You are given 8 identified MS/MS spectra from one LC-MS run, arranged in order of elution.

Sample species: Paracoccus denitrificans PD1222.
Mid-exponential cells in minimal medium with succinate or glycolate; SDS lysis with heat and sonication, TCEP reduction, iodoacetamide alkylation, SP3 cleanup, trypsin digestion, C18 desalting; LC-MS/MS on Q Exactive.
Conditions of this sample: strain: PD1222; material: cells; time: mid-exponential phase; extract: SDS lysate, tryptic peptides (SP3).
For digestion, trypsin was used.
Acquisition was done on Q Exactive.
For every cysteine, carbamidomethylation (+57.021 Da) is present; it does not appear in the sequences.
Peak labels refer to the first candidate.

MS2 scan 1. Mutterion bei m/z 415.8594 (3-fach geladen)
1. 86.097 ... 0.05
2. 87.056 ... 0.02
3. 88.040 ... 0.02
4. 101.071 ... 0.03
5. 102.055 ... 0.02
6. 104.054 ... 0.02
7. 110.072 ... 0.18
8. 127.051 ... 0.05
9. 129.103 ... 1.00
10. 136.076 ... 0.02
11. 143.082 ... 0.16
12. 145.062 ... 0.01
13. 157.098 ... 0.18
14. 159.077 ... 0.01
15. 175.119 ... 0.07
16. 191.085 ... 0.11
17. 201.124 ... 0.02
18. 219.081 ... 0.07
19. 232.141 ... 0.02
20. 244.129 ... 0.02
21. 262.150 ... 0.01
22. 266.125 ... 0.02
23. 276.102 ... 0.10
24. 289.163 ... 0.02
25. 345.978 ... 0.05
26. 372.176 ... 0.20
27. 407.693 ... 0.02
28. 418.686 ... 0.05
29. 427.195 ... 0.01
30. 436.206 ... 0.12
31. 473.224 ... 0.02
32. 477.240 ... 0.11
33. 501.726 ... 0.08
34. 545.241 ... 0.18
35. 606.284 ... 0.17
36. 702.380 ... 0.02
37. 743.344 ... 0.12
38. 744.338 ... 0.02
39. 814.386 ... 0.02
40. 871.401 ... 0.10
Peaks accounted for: immonium Q (101.071); immonium E (102.055); immonium M (104.054); immonium H (110.072); a(2) (129.103); b(2) (157.098); y(1) (175.119); SM-CO internal (191.085); SM internal (219.081); b(3) (244.129); y(2) (262.150); GAH internal (266.125); SMG internal (276.102); y(6)^2+ (372.176); y(7)^2+ (407.693); y(8)-H2O^2+ (427.195); y(8)^2+ (436.206); y(4) (477.240); y(9)^2+ (501.726); y(10)^2+ (545.241); y(5) (606.284); y(6) (743.344); y(7) (814.386); y(8) (871.401)
Potential peptides:
1. GVSMGAHESQSR (99%)
Formula: C48H80N18O19S; Mass error: -0.3 ppm; Matched intensity: 84%; Bond coverage: 9 of 11; Source protein: Metal-dependent carboxypeptidase (Pden_3700, A1B8C3); Position in protein: 278-289

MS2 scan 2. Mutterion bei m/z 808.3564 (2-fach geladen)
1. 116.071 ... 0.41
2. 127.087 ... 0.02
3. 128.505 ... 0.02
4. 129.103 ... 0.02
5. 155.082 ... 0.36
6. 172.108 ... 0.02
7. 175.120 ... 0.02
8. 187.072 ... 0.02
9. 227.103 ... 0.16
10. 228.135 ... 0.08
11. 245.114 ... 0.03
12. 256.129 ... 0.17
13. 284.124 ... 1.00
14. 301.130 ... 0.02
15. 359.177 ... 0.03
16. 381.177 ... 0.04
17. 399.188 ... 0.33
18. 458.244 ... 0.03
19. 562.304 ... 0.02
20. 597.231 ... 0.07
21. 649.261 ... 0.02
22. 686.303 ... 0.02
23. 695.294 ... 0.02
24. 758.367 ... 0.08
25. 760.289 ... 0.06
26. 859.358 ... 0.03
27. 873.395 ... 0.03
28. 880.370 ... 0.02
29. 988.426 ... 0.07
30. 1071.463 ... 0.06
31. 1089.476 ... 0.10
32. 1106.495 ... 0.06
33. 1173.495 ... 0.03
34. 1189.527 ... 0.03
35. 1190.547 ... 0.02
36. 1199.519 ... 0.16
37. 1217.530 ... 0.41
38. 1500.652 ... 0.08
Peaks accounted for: y(1) (116.071); PG-CO internal (127.087); PG internal (155.082); GE internal (187.072); y(2)-H2O (227.103); b(3) (228.135); y(2) (245.114); y(3)-H2O (284.124); YH internal (301.130); b(4) (359.177); y(4)-H2O (381.177); y(4) (399.188); b(5) (458.244); b(13)^2+ (686.303); b(7) (758.367); b(8) (873.395); b(9) (988.426); b(10)-H2O (1071.463); b(10) (1089.476); a(11) (1189.527); b(11)-H2O (1199.519); b(11) (1217.530); b(14) (1500.652)
Potential peptides:
1. GGLMVYHDDTQPGEP (99%)
Formula: C69H102N18O25S; Mass error: -0.1 ppm; Matched intensity: 86%; Bond coverage: 10 of 14; Source protein: Arc domain protein DNA binding domain protein (Pden_3774, A1B8J6); Position in protein: 85-99

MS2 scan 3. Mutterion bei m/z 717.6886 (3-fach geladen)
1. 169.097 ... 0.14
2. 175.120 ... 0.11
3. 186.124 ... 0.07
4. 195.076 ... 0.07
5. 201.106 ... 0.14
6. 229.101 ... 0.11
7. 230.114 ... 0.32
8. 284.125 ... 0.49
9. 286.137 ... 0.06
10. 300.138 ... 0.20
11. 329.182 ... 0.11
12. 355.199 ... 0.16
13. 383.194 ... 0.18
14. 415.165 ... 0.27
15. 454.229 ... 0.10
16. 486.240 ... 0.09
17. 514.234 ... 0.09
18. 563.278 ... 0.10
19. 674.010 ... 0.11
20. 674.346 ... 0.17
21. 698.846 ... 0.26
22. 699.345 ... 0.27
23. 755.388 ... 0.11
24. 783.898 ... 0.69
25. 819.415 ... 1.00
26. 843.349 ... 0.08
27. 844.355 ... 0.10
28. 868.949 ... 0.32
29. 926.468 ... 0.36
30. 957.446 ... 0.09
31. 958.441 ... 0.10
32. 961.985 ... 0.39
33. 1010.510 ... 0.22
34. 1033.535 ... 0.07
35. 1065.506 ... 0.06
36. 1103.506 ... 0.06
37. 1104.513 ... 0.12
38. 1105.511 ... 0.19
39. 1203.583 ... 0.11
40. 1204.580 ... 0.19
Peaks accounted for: PA internal (169.097); y(1) (175.120); a(2) (201.106); b(2) (229.101); PAD internal (284.125); b(3) (300.138); IGSA internal (329.182); PADV internal (383.194); b(4) (415.165); PADVA internal (454.229); a(5) (486.240); b(5) (514.234); y(5) (563.278); y(20)^3+ (674.010); y(20)^3+ M+1 (674.346); y(13)^2+ (698.846); y(13)^2+ M+1 (699.345); y(15)^2+ (783.898); y(16)^2+ (819.415); y(17)^2+ (868.949); y(18)^2+ (926.468); y(19)^2+ (961.985); y(20)^2+ (1010.510); y(9)-NH3 (1065.506)
Potential peptides:
1. MPADVAGIGSAVTFRDETTGR (90%)
Formula: C90H147N27O32S; Mass error: +0.6 ppm; Matched intensity: 76%; Bond coverage: 9 of 20; Source protein: GreA/GreB family elongation factor (Pden_4724, A1BB91); Position in protein: 52-72

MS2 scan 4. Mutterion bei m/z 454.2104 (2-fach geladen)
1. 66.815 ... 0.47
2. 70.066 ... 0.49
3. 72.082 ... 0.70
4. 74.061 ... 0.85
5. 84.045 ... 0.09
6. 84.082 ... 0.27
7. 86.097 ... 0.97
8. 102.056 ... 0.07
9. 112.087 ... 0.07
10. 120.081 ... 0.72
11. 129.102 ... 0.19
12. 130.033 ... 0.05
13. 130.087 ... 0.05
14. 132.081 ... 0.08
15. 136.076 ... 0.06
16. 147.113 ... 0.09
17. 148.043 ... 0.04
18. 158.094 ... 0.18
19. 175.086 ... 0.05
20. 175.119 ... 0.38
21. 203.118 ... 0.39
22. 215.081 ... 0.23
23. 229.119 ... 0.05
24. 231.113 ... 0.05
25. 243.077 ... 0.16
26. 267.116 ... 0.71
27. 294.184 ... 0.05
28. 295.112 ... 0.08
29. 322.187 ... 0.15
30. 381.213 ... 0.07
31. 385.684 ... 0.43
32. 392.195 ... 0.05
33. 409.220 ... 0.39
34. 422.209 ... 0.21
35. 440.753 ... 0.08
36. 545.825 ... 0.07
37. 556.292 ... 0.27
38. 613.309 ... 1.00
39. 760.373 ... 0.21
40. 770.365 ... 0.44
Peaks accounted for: immonium R-NH3 (112.087); immonium F (120.081); y(1)-NH3 (158.094); y(1) (175.119); b(2)-CH4SO (231.113); a(2) (267.116); b(2) (295.112); y(2) (322.187); y(3)-NH3 (392.195); y(3) (409.220); precursor-CH4SO^2+ (422.209); y(4) (556.292); y(5) (613.309); y(6) (760.373)
Potential peptides:
1. M[Oxidation]FGFSFR (99%)
Formula: C43H58N10O10S; Mass error: +0.5 ppm; Matched intensity: 41%; Bond coverage: 6 of 6; Source protein: Cell division topological specificity factor (minE, A1BB78); Position in protein: 1-7

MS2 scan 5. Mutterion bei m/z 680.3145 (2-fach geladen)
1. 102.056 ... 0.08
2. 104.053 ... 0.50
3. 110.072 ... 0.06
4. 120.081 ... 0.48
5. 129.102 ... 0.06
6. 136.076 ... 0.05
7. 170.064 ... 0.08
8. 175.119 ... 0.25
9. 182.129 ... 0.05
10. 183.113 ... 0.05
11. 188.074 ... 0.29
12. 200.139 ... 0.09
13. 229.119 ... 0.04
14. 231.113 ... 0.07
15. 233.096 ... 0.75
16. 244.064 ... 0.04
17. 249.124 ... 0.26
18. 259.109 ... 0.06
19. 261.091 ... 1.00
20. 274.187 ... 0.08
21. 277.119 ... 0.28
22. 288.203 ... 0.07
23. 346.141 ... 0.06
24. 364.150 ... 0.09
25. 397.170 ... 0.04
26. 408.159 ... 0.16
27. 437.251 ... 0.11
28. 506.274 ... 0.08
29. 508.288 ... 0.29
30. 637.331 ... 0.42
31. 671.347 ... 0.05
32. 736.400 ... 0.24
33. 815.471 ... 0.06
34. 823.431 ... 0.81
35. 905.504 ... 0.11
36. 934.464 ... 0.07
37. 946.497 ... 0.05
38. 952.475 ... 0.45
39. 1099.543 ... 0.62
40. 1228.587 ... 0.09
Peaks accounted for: immonium E (102.056); immonium M (104.053); immonium F (120.081); immonium Y (136.076); y(1) (175.119); VE internal (229.119); a(2) (233.096); EF-CO internal (249.124); EF-H2O internal (259.109); b(2) (261.091); y(2) (274.187); EF internal (277.119); FES-H2O internal (346.141); FES internal (364.150); b(3) (408.159); y(3) (437.251); y(4) (508.288); y(5) (637.331); y(6) (736.400); y(7) (823.431); y(8)-H2O (934.464); y(8) (952.475); y(9) (1099.543); y(10) (1228.587)
Potential peptides:
1. MEFESVEAYVR (99%)
Formula: C60H90N14O20S; Mass error: -2.4 ppm; Matched intensity: 85%; Bond coverage: 10 of 10; Source protein: DNA-binding protein (Pden_2263, A1B4B1); Position in protein: 1-11

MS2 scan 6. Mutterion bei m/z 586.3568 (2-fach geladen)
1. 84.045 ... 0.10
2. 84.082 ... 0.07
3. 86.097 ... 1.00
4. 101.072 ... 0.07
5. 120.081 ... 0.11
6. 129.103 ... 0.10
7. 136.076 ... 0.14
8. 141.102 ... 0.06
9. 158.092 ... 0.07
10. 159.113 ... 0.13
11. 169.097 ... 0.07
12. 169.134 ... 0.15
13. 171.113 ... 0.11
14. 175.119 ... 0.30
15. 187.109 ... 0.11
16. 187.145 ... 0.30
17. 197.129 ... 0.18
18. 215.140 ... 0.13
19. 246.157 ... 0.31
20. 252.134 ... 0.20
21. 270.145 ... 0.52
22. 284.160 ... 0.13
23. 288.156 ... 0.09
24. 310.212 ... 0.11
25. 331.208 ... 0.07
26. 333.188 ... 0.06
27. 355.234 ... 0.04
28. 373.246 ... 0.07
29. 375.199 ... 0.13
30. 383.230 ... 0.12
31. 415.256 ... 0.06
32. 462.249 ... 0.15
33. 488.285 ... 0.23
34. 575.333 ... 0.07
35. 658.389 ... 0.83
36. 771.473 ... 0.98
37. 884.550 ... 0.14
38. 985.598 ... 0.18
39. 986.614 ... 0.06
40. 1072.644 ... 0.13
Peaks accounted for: immonium E-H2O (84.045); immonium L/I (86.097); y(1)-NH3 (158.092); a(2) (159.113); b(2)-H2O (169.097); AV internal (171.113); y(1) (175.119); b(2) (187.109); TI-CO internal (187.145); TI-H2O internal (197.129); TI internal (215.140); y(2) (246.157); b(3)-H2O (270.145); b(3) (288.156); y(3) (375.199); b(4)-H2O (383.230); STIL internal (415.256); y(4) (488.285); y(6) (658.389); y(7) (771.473); y(8) (884.550); y(9) (985.598); y(10) (1072.644)
Potential peptides:
1. VSTILAVLEAR (99%)
Formula: C52H94N14O16; Mass error: +1.6 ppm; Matched intensity: 79%; Bond coverage: 9 of 10; Source protein: DNA repair protein RadA (radA, A1B913); Position in protein: 332-342

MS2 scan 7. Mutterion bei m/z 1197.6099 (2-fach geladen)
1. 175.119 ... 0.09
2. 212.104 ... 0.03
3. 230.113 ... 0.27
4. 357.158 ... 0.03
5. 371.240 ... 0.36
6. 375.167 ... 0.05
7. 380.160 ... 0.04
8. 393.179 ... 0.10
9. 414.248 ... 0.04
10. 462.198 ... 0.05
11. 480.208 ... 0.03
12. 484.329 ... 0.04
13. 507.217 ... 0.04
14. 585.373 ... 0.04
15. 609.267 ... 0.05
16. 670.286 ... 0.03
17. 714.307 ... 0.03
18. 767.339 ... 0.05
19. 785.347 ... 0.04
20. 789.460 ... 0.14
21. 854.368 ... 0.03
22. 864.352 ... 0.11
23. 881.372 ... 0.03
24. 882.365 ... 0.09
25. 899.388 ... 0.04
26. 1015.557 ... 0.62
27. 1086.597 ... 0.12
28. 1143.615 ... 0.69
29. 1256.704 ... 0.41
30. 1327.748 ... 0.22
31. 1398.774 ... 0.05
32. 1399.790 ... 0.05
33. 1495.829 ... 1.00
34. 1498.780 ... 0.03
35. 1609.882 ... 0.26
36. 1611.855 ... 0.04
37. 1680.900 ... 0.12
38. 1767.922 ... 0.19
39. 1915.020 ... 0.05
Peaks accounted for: y(1) (175.119); b(2)-H2O (212.104); b(2) (230.113); y(3) (371.240); b(3)-H2O (375.167); b(3) (393.179); b(4)-H2O (462.198); b(4) (480.208); y(4) (484.329); y(5) (585.373); b(5)-H2O (609.267); b(6) (714.307); b(7)-H2O (767.339); b(7) (785.347); y(7) (789.460); b(8)-H2O (881.372); b(8)-NH3 (882.365); b(8) (899.388); y(9) (1015.557); y(10) (1086.597); y(11) (1143.615); y(12) (1256.704); y(13) (1327.748); y(14) (1398.774); y(14) M+1 (1399.790); y(15) (1495.829); y(16) (1609.882); y(17) (1680.900); y(18) (1767.922); y(19) (1915.020)
Potential peptides:
1. TQYSFSANPAALGAPEGFTIPVR (99%)
Formula: C109H164N28O33; Mass error: +1.5 ppm; Matched intensity: 93%; Bond coverage: 18 of 22; Source protein: Formate--tetrahydrofolate ligase (fhs1, A1B1M8); Position in protein: 488-510

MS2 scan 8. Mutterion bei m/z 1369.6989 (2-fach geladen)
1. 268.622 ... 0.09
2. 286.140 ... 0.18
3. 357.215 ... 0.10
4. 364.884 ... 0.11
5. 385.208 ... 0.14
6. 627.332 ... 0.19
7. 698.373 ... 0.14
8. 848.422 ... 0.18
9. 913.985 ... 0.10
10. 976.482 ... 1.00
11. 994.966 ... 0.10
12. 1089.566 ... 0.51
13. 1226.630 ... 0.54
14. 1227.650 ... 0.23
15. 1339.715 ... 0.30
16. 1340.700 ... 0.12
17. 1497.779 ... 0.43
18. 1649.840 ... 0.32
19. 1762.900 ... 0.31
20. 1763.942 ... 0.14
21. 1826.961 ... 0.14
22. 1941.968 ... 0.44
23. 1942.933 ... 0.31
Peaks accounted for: b(3) (286.140); a(4) (357.215); b(4) (385.208); b(6) (627.332); b(7) (698.373); y(10) (848.422); y(12) (976.482); y(13) (1089.566); y(14) (1226.630); y(15) (1339.715); y(17) (1497.779); b(16) (1649.840); y(21) (1941.968)
Potential peptides:
1. VADVLEAVDETVSALHIGAGASGGISGSR (90%)
Formula: C115H192N34O43; Mass error: -1.8 ppm; Matched intensity: 73%; Bond coverage: 11 of 28; Source protein: Transcriptional regulator, BadM/Rrf2 family (Pden_2958, A1B698); Position in protein: 76-104